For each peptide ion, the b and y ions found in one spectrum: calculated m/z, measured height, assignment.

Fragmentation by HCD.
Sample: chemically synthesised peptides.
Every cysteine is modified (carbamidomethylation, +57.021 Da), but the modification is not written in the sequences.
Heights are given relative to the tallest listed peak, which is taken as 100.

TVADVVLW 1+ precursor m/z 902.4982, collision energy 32
	201.123 <51> [b2]
	205.097 <9> [y1]
	272.160 <12> [b3]
	318.181 <20> [y2]
	387.187 <100> [b4]
	486.256 <94> [b5]
	585.324 <30> [b6]
	698.408 <4> [b7]

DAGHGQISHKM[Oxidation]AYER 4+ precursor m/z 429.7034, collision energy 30
	175.119 <24> [y1]
	187.071 <30> [b2]
	283.620 <1> [b6²⁺]
	304.162 <33> [y2]
	317.489 <4> [y7³⁺]
	346.499 <4> [y8³⁺]
	381.152 <4> [b4]
	384.194 <3> [y9³⁺]
	407.200 <31> [y6²⁺]
	417.196 <4> [b12³⁺]
	438.173 <6> [b5]
	445.887 <6> [y11³⁺]
	452.207 <1> [b9²⁺]
	467.225 <29> [y3]
	475.729 <51> [y7²⁺]
	491.574 <61> [y12³⁺]
	510.581 <100> [y13³⁺]
	516.255 <9> [b10²⁺]
	519.245 <70> [y8²⁺]
	534.260 <48> [y14³⁺]
	538.262 <43> [y4]
	566.232 <21> [b6]
	575.787 <23> [y9²⁺]
	639.817 <3> [y10²⁺]
	668.327 <71> [y11²⁺]
	679.316 <3> [b7]
	685.297 <31> [y5]
	736.857 <2> [y12²⁺]
	813.392 <19> [y6]
	950.451 <1> [y7]
	1037.483 <3> [y8]

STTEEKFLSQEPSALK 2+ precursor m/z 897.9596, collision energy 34
	147.113 <21> [y1]
	189.087 <11> [b2]
	260.197 <23> [y2]
	290.135 <3> [b3]
	331.234 <12> [y3]
	418.266 <8> [y4]
	419.177 <12> [b4]
	515.319 <100> [y5]
	548.220 <12> [b5]
	624.353 <5> [y11²⁺]
	640.804 <3> [b11²⁺]
	644.361 <13> [y6]
	676.315 <7> [b6]
	688.875 <3> [y12²⁺]
	753.396 <2> [y13²⁺]
	772.420 <8> [y7]
	803.920 <5> [y14²⁺]
	823.383 <25> [b7]
	854.444 <2> [y15²⁺]
	859.452 <48> [y8]
	936.467 <16> [b8]
	972.536 <38> [y9]
	1023.499 <5> [b9]
	1119.604 <50> [y10]
	1151.558 <4> [b10]
	1247.699 <21> [y11]
	1280.600 <12> [b11]
	1376.742 <9> [y12]
	1505.785 <3> [y13]
	1535.722 <2> [b14]
	1606.832 <2> [y14]

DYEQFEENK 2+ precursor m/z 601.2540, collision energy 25
	147.113 <8> [y1]
	261.156 <22> [y2]
	279.098 <74> [b2]
	333.658 <2> [y5²⁺]
	390.198 <19> [y3]
	397.688 <3> [y6²⁺]
	408.140 <30> [b3]
	462.209 <8> [y7²⁺]
	519.241 <34> [y4]
	536.199 <12> [b4]
	543.741 <6> [y8²⁺]
	666.309 <73> [y5]
	683.267 <8> [b5]
	794.368 <64> [y6]
	812.310 <4> [b6]
	923.411 <100> [y7]
	941.352 <1> [b7]

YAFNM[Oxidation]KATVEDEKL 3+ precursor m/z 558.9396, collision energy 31
	132.102 <18> [y1]
	235.108 <97> [b2]
	260.197 <38> [y2]
	366.692 <4> [y6²⁺]
	382.176 <3> [b3]
	386.178 <2> [b6²⁺]
	389.239 <36> [y3]
	421.697 <5> [b7²⁺]
	472.221 <4> [b8²⁺]
	504.266 <21> [y4]
	516.782 <4> [y9²⁺]
	590.300 <17> [y10²⁺]
	633.309 <36> [y5]
	643.254 <5> [b5]
	643.790 <6> [b11²⁺]
	647.321 <35> [y11²⁺]
	720.856 <100> [y12²⁺]
	732.377 <22> [y6]
	756.374 <69> [y13²⁺]
	833.425 <26> [y7]
	842.387 <5> [b7]
	904.462 <23> [y8]
	943.434 <5> [b8]
	1032.557 <10> [y9]

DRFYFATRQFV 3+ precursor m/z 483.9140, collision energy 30
	118.086 <31> [y1]
	265.155 <7> [y2]
	272.135 <11> [b2]
	419.204 <26> [b3]
	529.264 <29> [b8²⁺]
	549.314 <14> [y4]
	582.267 <100> [b4]
	593.294 <58> [b9²⁺]
	650.362 <60> [y5]
	666.828 <45> [b10²⁺]
	721.399 <65> [y6]
	729.336 <40> [b5]
	800.373 <10> [b6]
	868.468 <5> [y7]

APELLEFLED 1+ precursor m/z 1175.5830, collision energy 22
	411.224 <10> [b4]
	523.240 <2> [y4]
	524.308 <26> [b5]
	652.282 <6> [y5]
	653.350 <51> [b6]
	765.367 <7> [y6]
	800.419 <81> [b7]
	878.451 <7> [y7]
	913.503 <100> [b8]
	1042.546 <98> [b9]
	1104.546 <2> [y9]

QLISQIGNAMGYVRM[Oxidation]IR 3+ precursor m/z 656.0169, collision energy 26
	175.119 <3> [y1]
	242.150 <27> [b2]
	355.234 <13> [b3]
	442.266 <4> [b4]
	521.270 <3> [y8²⁺]
	556.789 <4> [y9²⁺]
	613.810 <7> [y10²⁺]
	642.321 <89> [y11²⁺]
	698.863 <52> [y12²⁺]
	762.892 <28> [y13²⁺]
	766.406 <4> [b14²⁺]
	806.408 <100> [y14²⁺]
	862.950 <79> [y15²⁺]
	919.492 <7> [y16²⁺]

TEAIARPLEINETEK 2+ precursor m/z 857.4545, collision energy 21
	147.113 <53> [y1]
	231.098 <10> [b2]
	276.155 <39> [y2]
	302.135 <15> [b3]
	377.203 <46> [y3]
	506.246 <11> [y4]
	620.289 <12> [y5]
	642.357 <36> [b6]
	719.880 <11> [b13²⁺]
	733.373 <28> [y6]
	742.409 <100> [y13²⁺]
	784.402 <21> [b14²⁺]
	852.494 <12> [b8]
	862.415 <8> [y7]
	981.536 <43> [b9]
	1072.552 <24> [y9]
	1094.620 <24> [b10]
	1208.663 <16> [b11]
	1299.690 <8> [y11]
	1337.706 <33> [b12]
	1438.754 <17> [b13]
	1567.796 <31> [b14]

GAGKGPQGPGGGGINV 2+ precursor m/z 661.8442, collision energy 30
	118.086 <5> [y1]
	129.066 <5> [b2]
	232.129 <100> [y2]
	314.182 <13> [b4]
	345.213 <7> [y3]
	371.204 <16> [b5]
	459.256 <10> [y5]
	468.257 <25> [b6]
	489.741 <18> [b13²⁺]
	516.278 <7> [y6]
	546.283 <16> [b14²⁺]
	569.304 <9> [y13²⁺]
	573.299 <10> [y7]
	596.315 <46> [b7]
	597.815 <14> [y14²⁺]
	603.305 <23> [b15²⁺]
	653.337 <55> [b8]
	670.352 <26> [y8]
	727.373 <54> [y9]
	807.411 <14> [b10]
	864.432 <14> [b11]
	921.454 <12> [b12]
	952.485 <12> [y11]
	978.475 <41> [b13]
	1009.506 <13> [y12]
	1091.559 <74> [b14]

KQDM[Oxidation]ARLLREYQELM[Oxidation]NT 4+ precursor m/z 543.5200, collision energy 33
	120.066 <37> [y1]
	234.108 <15> [y2]
	257.161 <2> [b2]
	372.188 <4> [b3]
	474.250 <4> [b11³⁺]
	516.937 <17> [b12³⁺]
	551.619 <2> [y13³⁺]
	559.951 <100> [b13³⁺]
	597.645 <63> [b14³⁺]
	629.340 <2> [b10²⁺]
	646.657 <22> [b15³⁺]
	684.672 <4> [b16³⁺]
	710.872 <3> [b11²⁺]
	774.901 <3> [b12²⁺]
	839.422 <31> [b13²⁺]
	859.445 <2> [b7]
	895.965 <15> [b14²⁺]
	969.482 <2> [b15²⁺]

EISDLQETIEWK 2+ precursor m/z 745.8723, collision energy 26
	147.113 <15> [y1]
	243.134 <30> [b2]
	330.166 <4> [b3]
	333.192 <37> [y2]
	445.193 <17> [b4]
	462.235 <33> [y3]
	467.237 <3> [y7²⁺]
	523.779 <7> [y8²⁺]
	558.277 <8> [b5]
	575.319 <19> [y4]
	624.809 <7> [y10²⁺]
	676.366 <32> [y5]
	686.336 <5> [b6]
	805.409 <58> [y6]
	815.378 <3> [b7]
	916.426 <27> [b8]
	933.468 <75> [y7]
	1029.510 <3> [b9]
	1046.552 <32> [y8]
	1158.552 <3> [b10]
	1161.579 <21> [y9]
	1248.611 <100> [y10]